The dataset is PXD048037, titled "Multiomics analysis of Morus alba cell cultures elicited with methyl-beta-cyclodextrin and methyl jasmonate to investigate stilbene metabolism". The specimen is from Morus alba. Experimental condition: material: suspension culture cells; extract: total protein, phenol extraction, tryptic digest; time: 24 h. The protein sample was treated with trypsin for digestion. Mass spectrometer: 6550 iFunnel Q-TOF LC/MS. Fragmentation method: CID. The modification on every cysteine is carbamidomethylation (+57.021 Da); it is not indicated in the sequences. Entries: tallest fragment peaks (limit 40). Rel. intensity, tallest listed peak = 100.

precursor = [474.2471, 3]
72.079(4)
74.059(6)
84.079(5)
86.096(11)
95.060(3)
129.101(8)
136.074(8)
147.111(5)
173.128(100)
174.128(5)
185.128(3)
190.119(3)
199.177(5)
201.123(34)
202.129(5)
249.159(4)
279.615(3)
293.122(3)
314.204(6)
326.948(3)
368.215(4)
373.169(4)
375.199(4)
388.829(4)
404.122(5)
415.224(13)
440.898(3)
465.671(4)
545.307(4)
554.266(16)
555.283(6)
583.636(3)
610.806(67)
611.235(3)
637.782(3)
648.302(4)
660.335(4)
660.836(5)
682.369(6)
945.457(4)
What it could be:
  TVLYDFHVANGGK: 0.99
Formula: C65H97N17O19
Explained intensity: 78%
Cleavages seen: 8 of 12
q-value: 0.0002
Protein: Aminomethyltransferase (L484_014190, W9RJW9)
Order not fixed by the main ion series: Y4-D5, V8-A9, N10-G12
Fragment assignments: 72.08: imm(V), 74.06: y1++, 84.08: imm(K-NH3), 86.10: imm(L/I), 129.10: y1-H2O, 136.07: imm(Y), 147.11: y1, 173.13: a2, 201.12: b2, 314.20: b3, 375.20: y4, 415.22: y8++, 545.31: y6, 554.27: y10++, 610.81: y11++, 660.34: y12++, 660.84: y12++ isotope, 682.37: y7